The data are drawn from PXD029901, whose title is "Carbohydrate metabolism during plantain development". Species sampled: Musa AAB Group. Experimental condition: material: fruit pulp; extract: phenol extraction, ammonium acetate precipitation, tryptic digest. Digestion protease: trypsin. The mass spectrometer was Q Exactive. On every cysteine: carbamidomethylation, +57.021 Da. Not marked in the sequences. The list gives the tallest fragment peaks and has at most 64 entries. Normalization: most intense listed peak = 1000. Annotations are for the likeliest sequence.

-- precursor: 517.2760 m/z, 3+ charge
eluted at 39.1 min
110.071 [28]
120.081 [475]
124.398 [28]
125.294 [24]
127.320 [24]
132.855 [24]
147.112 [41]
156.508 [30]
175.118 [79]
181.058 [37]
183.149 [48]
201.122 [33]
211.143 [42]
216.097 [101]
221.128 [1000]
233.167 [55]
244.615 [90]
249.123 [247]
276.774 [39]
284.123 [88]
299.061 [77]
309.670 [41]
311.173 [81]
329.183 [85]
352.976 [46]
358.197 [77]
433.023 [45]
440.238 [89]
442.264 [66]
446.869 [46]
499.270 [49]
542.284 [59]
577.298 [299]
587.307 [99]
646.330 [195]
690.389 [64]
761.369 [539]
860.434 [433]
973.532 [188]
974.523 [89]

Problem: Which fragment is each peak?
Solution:
y1 175.12
y4 440.24
y5 587.31
y7 761.37
y8 860.43
y9 973.53
b2 249.12
b5 577.30
b6 690.39
y10-H2O++ 542.28
a2 221.13
int(LS) 201.12
int(SQ) 216.10
int(LSQ-H2O) 311.17
int(LSQ) 329.18
int(LSQI) 442.26
Imm-H 110.07
Imm-F 120.08

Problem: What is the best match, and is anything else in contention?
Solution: TFLSQIVSSFGAHR [99%]

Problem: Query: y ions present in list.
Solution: y1, y4, y5, y7, y8 and y9.

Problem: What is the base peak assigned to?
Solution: Identity of m/z 221.128: a2 - the first 2 residues (TF), charge 1+, minus CO.